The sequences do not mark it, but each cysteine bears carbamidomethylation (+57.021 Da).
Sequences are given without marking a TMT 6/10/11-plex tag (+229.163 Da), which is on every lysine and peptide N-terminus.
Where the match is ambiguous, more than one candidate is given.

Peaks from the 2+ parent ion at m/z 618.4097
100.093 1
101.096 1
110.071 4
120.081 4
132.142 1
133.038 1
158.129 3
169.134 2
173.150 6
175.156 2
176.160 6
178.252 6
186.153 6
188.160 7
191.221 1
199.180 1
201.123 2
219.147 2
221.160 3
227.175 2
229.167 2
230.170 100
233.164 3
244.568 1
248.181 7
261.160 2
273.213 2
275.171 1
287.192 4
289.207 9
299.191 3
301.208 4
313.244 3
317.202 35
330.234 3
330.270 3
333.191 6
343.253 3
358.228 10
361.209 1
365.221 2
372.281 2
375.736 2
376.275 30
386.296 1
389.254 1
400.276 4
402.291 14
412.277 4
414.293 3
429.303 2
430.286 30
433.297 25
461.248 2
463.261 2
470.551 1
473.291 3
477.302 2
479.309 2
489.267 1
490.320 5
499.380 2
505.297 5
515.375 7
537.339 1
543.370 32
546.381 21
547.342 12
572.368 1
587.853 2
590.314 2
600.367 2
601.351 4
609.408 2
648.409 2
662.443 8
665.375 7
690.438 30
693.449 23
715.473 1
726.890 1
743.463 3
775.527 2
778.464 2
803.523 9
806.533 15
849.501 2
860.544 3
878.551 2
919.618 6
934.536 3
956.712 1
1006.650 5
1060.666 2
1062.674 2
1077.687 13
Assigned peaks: 376.275: y(1); 433.297: y(2); 546.381: y(3); 693.449: y(4); 806.533: y(5); 919.618: y(6); 317.202: b(1); 430.286: b(2); 543.370: b(3); 690.438: b(4); 803.523: b(5); 860.544: b(6); 412.277: b(2)-H2O; 289.207: a(1); 402.291: a(2); 515.375: a(3); 662.443: a(4); 775.527: a(5); 609.408: prec-H2O++; 199.180: internal-IL-CO; 227.175: internal-IL; 233.164: internal-LF-CO; 261.160: internal-LF; 120.081: imm F; 230.170: tag ion
Proposed sequence: SILFLGK (favoured, 70%); or SLLFLGK (outside chance, 25%)

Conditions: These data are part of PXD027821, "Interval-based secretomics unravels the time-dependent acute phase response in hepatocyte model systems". Source organism: Homo sapiens. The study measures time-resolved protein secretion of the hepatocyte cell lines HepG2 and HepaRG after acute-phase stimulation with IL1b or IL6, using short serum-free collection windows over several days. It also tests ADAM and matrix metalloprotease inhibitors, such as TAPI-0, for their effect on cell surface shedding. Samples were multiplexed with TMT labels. The protease here was trypsin. Data were collected on Q Exactive.